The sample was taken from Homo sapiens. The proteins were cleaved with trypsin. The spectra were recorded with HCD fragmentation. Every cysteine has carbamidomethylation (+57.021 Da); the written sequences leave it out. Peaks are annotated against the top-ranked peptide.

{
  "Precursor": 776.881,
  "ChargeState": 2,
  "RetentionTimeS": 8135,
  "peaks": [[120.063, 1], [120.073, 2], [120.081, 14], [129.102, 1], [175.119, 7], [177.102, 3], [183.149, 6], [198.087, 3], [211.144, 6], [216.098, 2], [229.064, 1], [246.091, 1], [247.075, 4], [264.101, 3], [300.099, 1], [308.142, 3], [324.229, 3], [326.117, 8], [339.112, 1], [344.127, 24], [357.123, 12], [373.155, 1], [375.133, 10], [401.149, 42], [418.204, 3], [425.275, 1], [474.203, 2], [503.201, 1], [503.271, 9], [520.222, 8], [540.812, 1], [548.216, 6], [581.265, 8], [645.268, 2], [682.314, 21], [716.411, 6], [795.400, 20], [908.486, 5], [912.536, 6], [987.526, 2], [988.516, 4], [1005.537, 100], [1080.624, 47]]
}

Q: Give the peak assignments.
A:
ion	m/z
y1 +R	175.119
y3 +QD	418.204
y4 +Y	581.265
y5 +T	682.314
y6 +L	795.400
y7 +L	908.486
y8 +P	1005.537
y8(2+)	503.271
b3 +(pyro)-QTM	344.127
b4 +G	401.149
b5 +F	548.216
b6 +P	645.268
y8-18	987.526
y8-17	988.516
b3-18	326.117
a4	373.155
a5	520.222
int(PL-28)	183.149
int(PL)	211.144
int(PLL)	324.229
int(PLLT)	425.275
immonium F	120.081

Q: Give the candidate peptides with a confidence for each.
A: (pyro)-QTMGFPLLTYQDR [99%]